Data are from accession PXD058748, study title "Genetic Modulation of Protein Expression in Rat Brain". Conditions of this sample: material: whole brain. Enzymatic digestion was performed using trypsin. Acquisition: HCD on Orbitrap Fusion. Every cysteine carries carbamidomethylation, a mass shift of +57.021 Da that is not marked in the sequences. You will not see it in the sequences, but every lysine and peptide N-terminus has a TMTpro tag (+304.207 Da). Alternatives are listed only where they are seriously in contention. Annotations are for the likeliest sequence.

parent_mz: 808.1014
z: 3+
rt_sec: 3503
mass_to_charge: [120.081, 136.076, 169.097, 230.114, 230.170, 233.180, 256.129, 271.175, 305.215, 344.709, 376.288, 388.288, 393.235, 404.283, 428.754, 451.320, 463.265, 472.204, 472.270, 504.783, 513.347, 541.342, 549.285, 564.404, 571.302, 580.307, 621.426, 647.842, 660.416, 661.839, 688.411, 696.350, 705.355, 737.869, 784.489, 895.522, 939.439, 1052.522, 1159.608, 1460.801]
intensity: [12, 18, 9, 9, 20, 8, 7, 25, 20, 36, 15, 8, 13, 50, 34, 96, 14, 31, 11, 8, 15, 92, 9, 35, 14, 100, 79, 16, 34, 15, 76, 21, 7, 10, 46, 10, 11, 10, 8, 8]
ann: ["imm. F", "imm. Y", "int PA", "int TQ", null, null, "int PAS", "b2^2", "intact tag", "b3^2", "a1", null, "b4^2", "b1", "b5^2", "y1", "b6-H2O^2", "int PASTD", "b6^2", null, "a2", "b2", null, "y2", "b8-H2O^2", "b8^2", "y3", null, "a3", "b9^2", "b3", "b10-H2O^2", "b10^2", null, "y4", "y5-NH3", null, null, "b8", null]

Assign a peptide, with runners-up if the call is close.
VHFPASTDYSTQYGLK, almost certain

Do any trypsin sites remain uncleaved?
None.